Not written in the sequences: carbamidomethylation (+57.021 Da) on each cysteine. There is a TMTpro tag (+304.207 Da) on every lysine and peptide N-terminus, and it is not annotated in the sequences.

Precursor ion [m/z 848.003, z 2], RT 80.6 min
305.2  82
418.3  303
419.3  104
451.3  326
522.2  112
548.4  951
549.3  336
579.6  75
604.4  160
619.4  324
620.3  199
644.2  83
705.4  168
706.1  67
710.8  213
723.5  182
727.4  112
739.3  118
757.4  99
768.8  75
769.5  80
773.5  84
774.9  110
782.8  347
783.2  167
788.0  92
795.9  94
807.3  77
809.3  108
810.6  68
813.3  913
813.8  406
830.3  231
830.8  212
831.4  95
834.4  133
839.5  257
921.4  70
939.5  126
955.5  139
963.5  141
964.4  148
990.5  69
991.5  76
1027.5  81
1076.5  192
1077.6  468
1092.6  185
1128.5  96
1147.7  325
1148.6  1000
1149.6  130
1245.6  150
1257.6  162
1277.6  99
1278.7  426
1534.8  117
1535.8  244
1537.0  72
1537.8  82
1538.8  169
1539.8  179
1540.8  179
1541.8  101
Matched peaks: y1 = 451.3, y2 = 548.4, y3 = 619.4, y6 = 990.5, y8 = 1277.6, b1 = 418.3, b2 = 604.4, b3 = 705.4, b4 = 834.4, b5 = 963.5, b6 = 1076.5, b7 = 1147.7, b1 iso1 = 419.3, y2 iso1 = 549.3
Interpretation: IWTEEIAPK 0.99
PTMs: only the fixed ones
Chemical formula: C67[13C]14H129N13[15N]4O21
Intensity explained: 28%
Cleavages seen: 8 of 8

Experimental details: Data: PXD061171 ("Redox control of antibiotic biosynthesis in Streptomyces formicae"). Species: Streptomyces formicae. Recorded for this sample: material: whole-cell biomass; medium: SFM agar; time: 5 days growth. Digestion of the proteins employed trypsin. Acquired on Orbitrap Eclipse with CID. MS2 resolution: low (0.5 m/z tolerance).